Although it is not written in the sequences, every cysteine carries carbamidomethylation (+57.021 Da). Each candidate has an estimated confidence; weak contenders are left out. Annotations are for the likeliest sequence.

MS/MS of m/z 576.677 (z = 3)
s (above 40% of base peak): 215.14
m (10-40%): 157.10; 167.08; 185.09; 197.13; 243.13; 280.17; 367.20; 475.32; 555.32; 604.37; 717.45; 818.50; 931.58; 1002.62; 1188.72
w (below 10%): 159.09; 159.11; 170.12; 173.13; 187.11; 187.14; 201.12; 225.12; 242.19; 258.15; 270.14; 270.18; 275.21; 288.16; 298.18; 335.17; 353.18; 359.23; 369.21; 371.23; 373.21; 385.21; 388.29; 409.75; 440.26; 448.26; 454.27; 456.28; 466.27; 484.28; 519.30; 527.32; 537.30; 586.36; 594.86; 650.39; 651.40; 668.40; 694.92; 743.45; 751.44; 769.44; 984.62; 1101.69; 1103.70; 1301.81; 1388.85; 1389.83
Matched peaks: 275.21 -> y2, 388.29 -> y3, 475.32 -> y4, 604.37 -> y5, 717.45 -> y6, 359.23 -> y6 2+, 818.50 -> y7, 409.75 -> y7 2+, 931.58 -> y8, 1002.62 -> y9, 1101.69 -> y10, 1188.72 -> y11, 594.86 -> y11 2+, 1301.81 -> y12, 651.40 -> y12 2+, 1388.85 -> y13, 694.92 -> y13 2+, 743.45 -> y14 2+, 243.13 -> b2, 586.36 -> y5-H2O, 984.62 -> y9-H2O, 225.12 -> b2-H2O, 215.14 -> a2, 157.10 -> int. PS-CO, 159.11 -> int. SV-CO, 167.08 -> int. PS-H2O, 173.13 -> int. SI-CO, 185.09 -> int. PS, 187.11 -> int. SV, 201.12 -> int. SI, 242.19 -> int. LK, 258.15 -> int. SVA, 270.14 -> int. SIS-H2O, 280.17 -> int. IPS-H2O, 288.16 -> int. SIS, 298.18 -> int. IPS, 371.23 -> int. ISVA, 385.21 -> int. PSIS, 484.28 -> int. PSISV, 555.32 -> int. PSISVA
Peptide: EIPSISVALTLESLKK [99%]
Chemical formula: C78H138N18O25
Calculated mass: 1727.0081 Da
Protein: Gephyrin (BmGphn, A0A2Z6BY24)
Position in protein: 92-107
Order not shown by the fragments: E1-I2

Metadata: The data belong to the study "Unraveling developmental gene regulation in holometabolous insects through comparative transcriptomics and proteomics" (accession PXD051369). Source organism: Bombyx mori. Experimental condition: material: whole animal; time: egg, freshly laid (white); stage: egg. Enzyme: trypsin. Acquired on Orbitrap Exploris 480 with HCD.